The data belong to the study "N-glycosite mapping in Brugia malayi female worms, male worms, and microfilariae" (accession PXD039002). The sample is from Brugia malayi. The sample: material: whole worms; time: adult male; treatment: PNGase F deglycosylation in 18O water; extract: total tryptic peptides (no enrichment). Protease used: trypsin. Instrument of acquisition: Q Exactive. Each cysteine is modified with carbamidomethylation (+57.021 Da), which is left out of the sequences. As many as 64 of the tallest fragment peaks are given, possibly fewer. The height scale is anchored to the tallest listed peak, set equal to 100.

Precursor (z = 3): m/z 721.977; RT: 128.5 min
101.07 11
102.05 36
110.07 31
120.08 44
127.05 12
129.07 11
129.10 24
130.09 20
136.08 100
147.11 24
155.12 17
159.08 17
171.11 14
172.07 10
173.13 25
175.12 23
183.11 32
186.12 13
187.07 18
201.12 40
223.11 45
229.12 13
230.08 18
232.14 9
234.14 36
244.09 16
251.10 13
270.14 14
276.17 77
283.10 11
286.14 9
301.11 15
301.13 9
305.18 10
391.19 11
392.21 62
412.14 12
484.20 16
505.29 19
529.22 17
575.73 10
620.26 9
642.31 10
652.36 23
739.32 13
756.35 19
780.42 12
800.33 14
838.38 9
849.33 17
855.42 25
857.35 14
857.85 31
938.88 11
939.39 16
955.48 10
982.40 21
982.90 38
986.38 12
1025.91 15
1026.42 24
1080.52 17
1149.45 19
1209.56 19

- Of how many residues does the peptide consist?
  Length: 18 residues.

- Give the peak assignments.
  175.12 (y1 +R) | 276.17 (y2 +T) | 391.19 (y3 +D) | 620.26 (y5 +ND) | 849.33 (y7 +ND) | 986.38 (y8 +H) | 1149.45 (y9 +Y) | 800.33 (y13^2) | 857.35 (y14^2 +N) | 938.88 (y15^2 +Y) | 982.40 (y16^2 +S) | 1025.91 (y17^2 +S) | 201.12 (b2 +LS) | 739.32 (b7) | 183.11 (b2-H2O) | 270.14 (b3-H2O) | 173.13 (a2) | 110.07 (Imm-H) | 136.08 (Imm-Y) | 982.90 (y16^2+i) | 1026.42 (y17^2+i)

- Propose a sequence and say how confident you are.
  LSSYNSSYIYHNDNDDTR
Estimated probability: 99%
Competing matches: none found
Probably co-isolated: LGEDNINVVEGNEQFISASK/3 at m/z 721.69, with 147.11 (y1) | 171.11 (b2) | 234.14 (y2) | 305.18 (y3) | 392.21 (y4) | 505.29 (y5) | 529.22 (b5) | 642.31 (b6) | 652.36 (y6) | 756.35 (b7) | 780.42 (y7) | 855.42 (b8) | 1080.52 (y10)